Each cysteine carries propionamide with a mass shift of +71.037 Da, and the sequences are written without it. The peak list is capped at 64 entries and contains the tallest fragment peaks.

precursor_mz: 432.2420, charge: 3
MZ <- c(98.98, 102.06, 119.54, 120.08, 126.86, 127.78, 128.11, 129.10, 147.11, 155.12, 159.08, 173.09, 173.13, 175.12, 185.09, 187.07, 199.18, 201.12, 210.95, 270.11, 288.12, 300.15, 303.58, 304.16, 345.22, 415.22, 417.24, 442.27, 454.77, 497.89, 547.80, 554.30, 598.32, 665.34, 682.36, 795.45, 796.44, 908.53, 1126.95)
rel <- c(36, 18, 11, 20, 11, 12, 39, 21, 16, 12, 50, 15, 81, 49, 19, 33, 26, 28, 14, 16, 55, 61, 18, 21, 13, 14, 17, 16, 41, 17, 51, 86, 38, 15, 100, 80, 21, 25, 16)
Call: VTGELIQHLER (confidence 99%)
Calculated monoisotopic mass: 1293.7041 Da
Error: +0.1 ppm
Share of listed intensity explained: 69%
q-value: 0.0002
Species: Bos taurus
Measured neutral mass: 1293.704 Da
Order taken from the database: G3-E4
Fragment matches: 682.36 [y5], 554.30 [y4], 173.13 [a2], 795.45 [y6], 300.15 [int. GEL], 288.12 [int. TGE], 547.80 [y9++], 159.08 [int. TG], 175.12 [y1], 454.77 [y7++], 598.32 [y10++], 187.07 [int. GE], 201.12 [b2], 908.53 [y7], 304.16 [y2], 102.06 [imm. E], 417.24 [y3], 665.34 [y5-NH3]

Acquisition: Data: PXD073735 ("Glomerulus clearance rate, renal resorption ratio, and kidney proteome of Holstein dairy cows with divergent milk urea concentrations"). The sample was obtained from Bos taurus. Experimental condition: strain: German Holstein; material: kidney cortex and medulla; medium: total mixed ration, 15% crude protein. The protease here was trypsin. Measured on Q Exactive HF.